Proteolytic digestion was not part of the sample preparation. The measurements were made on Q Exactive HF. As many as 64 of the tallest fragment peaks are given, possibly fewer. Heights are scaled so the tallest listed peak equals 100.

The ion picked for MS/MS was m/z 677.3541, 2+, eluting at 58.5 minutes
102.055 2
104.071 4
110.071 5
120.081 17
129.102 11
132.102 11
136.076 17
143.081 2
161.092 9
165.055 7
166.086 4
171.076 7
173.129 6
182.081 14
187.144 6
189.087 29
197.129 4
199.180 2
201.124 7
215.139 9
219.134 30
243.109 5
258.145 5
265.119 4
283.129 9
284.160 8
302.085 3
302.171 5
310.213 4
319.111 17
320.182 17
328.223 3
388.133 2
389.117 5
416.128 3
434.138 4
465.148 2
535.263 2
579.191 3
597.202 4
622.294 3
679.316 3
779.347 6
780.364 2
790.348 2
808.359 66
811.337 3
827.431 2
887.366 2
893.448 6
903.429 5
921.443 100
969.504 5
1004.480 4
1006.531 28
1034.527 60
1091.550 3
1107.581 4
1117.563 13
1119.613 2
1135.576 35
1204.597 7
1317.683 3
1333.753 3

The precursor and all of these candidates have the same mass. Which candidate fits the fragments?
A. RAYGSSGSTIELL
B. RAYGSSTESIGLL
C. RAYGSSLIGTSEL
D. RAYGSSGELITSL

Option D: RAYGSSGELITSL. Count of matched b and y ions: 4 for A, 3 for B, 4 for C and 10 for D.

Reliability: 0.99
Fragment annotation:
* 102.055 = E immonium
* 132.102 = y1
* 136.076 = Y immonium
* 161.092 = internal TS-CO
* 171.076 = internal TS-H2O
* 187.144 = internal IT-CO
* 189.087 = internal TS
* 197.129 = internal IT-H2O
* 201.124 = y2-H2O
* 215.139 = internal IT
* 219.134 = y2
* 302.171 = y3-H2O
* 310.213 = internal LIT-H2O
* 320.182 = y3
* 328.223 = internal LIT
* 535.263 = b5
* 622.294 = b6
* 679.316 = b7
* 780.364 = a8
* 790.348 = b8-H2O
* 808.359 = b8
* 893.448 = a9
* 903.429 = b9-H2O
* 921.443 = b9
* 1006.531 = a10
* 1034.527 = b10
* 1107.581 = a11
* 1117.563 = b11-H2O
* 1135.576 = b11
* 1204.597 = b12-H2O